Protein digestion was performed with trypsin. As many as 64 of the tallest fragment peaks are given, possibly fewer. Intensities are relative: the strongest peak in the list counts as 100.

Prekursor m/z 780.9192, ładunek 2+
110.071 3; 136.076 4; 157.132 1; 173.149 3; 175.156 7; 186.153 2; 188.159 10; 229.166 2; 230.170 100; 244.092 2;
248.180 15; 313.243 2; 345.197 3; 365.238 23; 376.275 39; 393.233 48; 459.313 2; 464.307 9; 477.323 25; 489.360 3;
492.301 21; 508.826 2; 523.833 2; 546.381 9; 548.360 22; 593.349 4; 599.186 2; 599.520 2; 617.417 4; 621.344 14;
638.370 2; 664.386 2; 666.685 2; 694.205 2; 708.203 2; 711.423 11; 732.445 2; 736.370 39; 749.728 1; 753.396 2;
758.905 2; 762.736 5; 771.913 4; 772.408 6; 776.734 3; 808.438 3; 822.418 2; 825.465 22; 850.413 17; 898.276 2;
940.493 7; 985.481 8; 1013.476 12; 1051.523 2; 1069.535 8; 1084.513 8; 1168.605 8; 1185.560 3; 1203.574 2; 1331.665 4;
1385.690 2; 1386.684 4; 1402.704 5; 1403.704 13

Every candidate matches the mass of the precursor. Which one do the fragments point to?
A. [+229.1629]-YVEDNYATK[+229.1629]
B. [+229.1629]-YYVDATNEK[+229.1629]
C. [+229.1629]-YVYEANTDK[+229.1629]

Answer: A
Matched fragment ions of the b and y series: 16 for A, 4 for B and 6 for C.

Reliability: high
Annotation:
mz,ion
376.28,y1
477.32,y2
548.36,y3
711.42,y4
825.47,y5
940.49,y6
1069.54,y7
1168.61,y8
393.23,b1
492.30,b2
621.34,b3
736.37,b4
850.41,b5
1013.48,b6
1084.51,b7
1185.56,b8
459.31,y2-H2O
808.44,y5-NH3
1051.52,y7-H2O
365.24,a1
464.31,a2
593.35,a3
822.42,a5
985.48,a6
771.91,parent-H2O++
772.41,parent-NH3++
136.08,Imm-Y
230.17,whole tag